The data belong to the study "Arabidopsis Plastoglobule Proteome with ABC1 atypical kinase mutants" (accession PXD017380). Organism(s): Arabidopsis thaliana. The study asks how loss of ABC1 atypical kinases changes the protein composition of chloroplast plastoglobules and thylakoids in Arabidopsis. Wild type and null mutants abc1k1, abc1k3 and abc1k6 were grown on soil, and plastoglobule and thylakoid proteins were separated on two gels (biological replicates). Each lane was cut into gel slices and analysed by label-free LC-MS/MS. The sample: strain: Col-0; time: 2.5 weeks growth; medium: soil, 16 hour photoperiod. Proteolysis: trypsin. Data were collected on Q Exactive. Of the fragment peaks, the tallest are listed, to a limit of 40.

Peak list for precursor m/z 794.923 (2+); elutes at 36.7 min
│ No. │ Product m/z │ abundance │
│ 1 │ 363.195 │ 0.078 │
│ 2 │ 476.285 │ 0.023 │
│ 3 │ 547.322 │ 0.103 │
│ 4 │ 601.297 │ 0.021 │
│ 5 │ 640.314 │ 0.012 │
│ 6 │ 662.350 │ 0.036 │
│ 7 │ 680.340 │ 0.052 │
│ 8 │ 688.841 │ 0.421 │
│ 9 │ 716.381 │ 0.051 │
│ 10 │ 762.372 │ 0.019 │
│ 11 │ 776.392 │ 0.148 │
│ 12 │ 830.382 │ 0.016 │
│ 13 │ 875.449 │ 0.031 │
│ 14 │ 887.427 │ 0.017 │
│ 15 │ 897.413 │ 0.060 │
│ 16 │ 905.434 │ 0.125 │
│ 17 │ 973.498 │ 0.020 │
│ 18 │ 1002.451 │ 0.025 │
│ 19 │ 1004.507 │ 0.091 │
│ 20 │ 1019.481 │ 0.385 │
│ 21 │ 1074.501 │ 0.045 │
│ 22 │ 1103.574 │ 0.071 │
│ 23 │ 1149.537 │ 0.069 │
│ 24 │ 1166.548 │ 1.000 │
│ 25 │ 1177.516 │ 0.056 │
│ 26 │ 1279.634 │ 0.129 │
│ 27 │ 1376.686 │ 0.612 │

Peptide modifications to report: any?
No modification to report.

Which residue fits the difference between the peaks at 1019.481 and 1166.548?
Gap 147.067: phenylalanine (F), residue mass 147.068.

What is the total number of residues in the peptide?
Residues: 14.

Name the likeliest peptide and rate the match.
VIPIFNENDAISTR, probability 0.99

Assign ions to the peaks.
y4 = 476.285 | y5 = 547.322 | y6 = 662.350 | y7 = 776.392 | y8 = 905.434 | y9 = 1019.481 | y10 = 1166.548 | y11 = 1279.634 | y11²⁺ = 640.314 | y12 = 1376.686 | y12²⁺ = 688.841 | y8-H2O = 887.427 | y9-NH3 = 1002.451 | internal PIFNE = 601.297

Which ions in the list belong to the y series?
y4, y5, y6, y7, y8, y9, y10, y11 and y12.

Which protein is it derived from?
Delta-1-pyrroline-5-carboxylate synthase A (P5CSA, P54887), residues 149 to 162; it is shared, with other genes numbering 3.